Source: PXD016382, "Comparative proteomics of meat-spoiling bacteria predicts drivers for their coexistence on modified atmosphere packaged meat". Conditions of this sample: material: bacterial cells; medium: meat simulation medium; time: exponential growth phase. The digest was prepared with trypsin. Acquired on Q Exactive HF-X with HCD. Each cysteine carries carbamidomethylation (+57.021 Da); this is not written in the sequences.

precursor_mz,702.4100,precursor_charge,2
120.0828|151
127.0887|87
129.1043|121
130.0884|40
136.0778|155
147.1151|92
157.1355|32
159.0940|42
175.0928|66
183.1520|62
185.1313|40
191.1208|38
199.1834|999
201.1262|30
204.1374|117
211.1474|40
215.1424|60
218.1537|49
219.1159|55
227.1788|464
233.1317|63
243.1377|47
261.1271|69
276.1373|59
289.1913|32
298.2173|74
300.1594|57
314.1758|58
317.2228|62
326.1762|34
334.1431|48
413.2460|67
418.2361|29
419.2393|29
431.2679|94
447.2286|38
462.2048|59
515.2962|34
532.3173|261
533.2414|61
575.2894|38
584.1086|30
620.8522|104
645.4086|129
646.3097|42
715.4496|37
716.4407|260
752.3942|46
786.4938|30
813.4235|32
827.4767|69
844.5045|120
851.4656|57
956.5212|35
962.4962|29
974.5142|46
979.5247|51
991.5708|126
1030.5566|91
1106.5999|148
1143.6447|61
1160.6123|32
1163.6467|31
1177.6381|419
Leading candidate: LIADFQAITNLGK [high, 99%]
Molecular formula: C64H106N16O19
Calculated mass: 1402.7820 Da
Protein match: Divergent PAP2 family protein (BTBSAS_220013, A0A1D2L1H4)
Protein positions: 102-114
Species: Brochothrix thermosphacta
Neutral mass: 1402.805 Da
Ion assignments:
120.08: imm F
129.10: y1-H2O
130.09: y1-NH3
147.12: y1
157.14: internal IA-CO
185.13: internal IA
199.18: a2
204.14: y2
215.14: internal IT
227.18: b2
276.14: internal FQ
298.22: b3
300.16: internal IAD
317.22: y3
334.14: internal ADF
413.25: b4
431.27: y4
447.23: internal IADF
462.20: internal ADFQ
532.32: y5
645.41: y6
716.44: y7
827.48: y8-NH3
844.50: y8
956.52: b9-NH3
991.57: y9
1106.60: y10
1160.61: y11-NH3
1177.64: y11
Probable second peptide in the scan: ELAIQVAEELYK, charge 2, m/z 703.39; its peaks: b2 243.14, b3 314.18, y6 752.39, y7 851.47, y8 979.52, y10 1163.65